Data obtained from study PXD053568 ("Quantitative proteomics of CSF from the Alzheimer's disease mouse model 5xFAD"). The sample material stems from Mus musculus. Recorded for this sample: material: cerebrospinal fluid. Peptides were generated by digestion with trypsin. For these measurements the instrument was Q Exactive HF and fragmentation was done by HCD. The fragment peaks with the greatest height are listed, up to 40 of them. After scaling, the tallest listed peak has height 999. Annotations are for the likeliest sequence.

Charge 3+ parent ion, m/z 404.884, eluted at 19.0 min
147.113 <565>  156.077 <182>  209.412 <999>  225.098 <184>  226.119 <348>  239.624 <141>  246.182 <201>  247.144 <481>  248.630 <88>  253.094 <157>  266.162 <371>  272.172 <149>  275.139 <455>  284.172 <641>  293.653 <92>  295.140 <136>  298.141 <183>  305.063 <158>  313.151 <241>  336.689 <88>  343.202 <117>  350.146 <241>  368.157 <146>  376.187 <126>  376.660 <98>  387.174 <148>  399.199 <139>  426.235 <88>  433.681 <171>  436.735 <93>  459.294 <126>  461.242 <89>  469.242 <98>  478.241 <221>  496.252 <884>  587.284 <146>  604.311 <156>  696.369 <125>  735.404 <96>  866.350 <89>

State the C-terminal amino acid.
Lysine, K.

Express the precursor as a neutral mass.
1211.630 Da [(m/z − 1.00728) × 3].

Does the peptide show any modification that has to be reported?
The answer is no.

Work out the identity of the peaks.
mz,ion
147.11,y(1)
284.17,y(2)
399.20,y(3)
496.25,y(4)
248.63,y(4) 2+
696.37,y(6)
461.24,y(8) 2+
604.31,b(5)
266.16,y(2)-H2O
478.24,y(4)-H2O
239.62,y(4)-H2O 2+
275.14,b(2)-NH3
587.28,b(5)-NH3
293.65,b(5)-H2O 2+
225.10,DH-CO internal
226.12,PQ internal
253.09,DH internal
295.14,PQS-H2O internal
313.15,PQS internal
350.15,PDH internal
426.24,PQSL internal

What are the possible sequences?
YKPQSLPDHK
ID confidence: secure, 99%

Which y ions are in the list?
y1, y2, y3, y4, y6 and y8.

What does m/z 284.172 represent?
m/z 284.172, ion y(2), the last 2 residues (HK), charge 1+.

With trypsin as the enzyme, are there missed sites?
Zero missed sites.

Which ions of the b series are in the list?
b5.